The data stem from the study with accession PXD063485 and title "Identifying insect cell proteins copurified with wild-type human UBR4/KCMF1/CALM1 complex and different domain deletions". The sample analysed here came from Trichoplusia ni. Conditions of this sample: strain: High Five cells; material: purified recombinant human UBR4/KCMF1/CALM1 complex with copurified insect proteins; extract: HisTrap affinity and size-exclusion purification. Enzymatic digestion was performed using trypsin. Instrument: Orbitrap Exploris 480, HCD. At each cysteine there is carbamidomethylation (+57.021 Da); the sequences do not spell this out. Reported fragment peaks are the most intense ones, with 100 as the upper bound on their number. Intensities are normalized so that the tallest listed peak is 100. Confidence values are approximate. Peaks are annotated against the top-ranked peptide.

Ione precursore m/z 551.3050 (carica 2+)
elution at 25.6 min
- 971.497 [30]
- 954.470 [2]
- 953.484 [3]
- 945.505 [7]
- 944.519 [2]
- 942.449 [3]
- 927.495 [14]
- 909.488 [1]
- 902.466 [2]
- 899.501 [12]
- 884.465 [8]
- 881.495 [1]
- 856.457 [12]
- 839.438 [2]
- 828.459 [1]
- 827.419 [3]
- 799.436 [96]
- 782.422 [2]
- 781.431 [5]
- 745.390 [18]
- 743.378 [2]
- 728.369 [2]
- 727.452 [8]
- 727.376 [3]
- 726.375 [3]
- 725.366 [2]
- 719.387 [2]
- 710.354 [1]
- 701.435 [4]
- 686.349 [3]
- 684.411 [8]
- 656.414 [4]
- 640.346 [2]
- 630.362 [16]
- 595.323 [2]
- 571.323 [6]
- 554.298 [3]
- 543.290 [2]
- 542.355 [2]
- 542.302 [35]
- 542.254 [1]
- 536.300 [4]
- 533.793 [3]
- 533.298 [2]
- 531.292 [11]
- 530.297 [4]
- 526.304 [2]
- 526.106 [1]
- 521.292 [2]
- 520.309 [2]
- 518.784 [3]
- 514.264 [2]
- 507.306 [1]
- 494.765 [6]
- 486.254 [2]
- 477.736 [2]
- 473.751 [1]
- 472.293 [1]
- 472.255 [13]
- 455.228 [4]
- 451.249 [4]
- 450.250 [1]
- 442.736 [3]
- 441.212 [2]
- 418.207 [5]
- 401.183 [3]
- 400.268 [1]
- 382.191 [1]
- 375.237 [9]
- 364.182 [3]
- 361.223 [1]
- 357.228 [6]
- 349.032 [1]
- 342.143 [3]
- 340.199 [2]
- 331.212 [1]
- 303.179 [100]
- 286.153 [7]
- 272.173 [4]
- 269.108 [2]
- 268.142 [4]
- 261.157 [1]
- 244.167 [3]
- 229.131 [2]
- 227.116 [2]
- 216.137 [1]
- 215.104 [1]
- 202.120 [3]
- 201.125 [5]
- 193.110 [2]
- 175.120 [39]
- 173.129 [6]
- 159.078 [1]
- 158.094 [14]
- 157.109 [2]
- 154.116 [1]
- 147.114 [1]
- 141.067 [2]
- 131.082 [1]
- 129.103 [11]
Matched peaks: y1-H2O (157.109), y1-NH3 (158.094), a2 (173.129), y1 (175.120), b2 (201.125), internal-DV (215.104), y2-NH3 (229.131), y3-NH3 (286.153), y3 (303.179), b3-NH3 (340.199), b3 (357.228), y4-NH3 (401.183), y4 (418.207), y8-NH3^2 (442.736), y8^2 (451.249), b4-NH3 (455.228), b4 (472.255), y9-NH3^2 (486.254), y9^2 (494.765), y5-NH3 (514.264), y5 (531.292), p-H2O^2 (542.302), b5-NH3 (554.298), b5 (571.323), y6 (630.362), a6 (656.414), b6 (684.411), y7-H2O (727.376), y7-NH3 (728.369), y7 (745.390), b7-H2O (781.431), b7 (799.436), a8 (828.459), b8-NH3 (839.438), b8 (856.457), y8-NH3 (884.465), a9 (899.501), b9-H2O (909.488), b9 (927.495), y9-NH3 (971.497)
Interpretation: ISRDVLDGAR, probability 0.99
Error: +1.5 ppm
From protein: Cyclin-T-like (LOC113504303, A0A7E5WQB7)
Species: Trichoplusia ni
Residues whose order the peaks leave open: none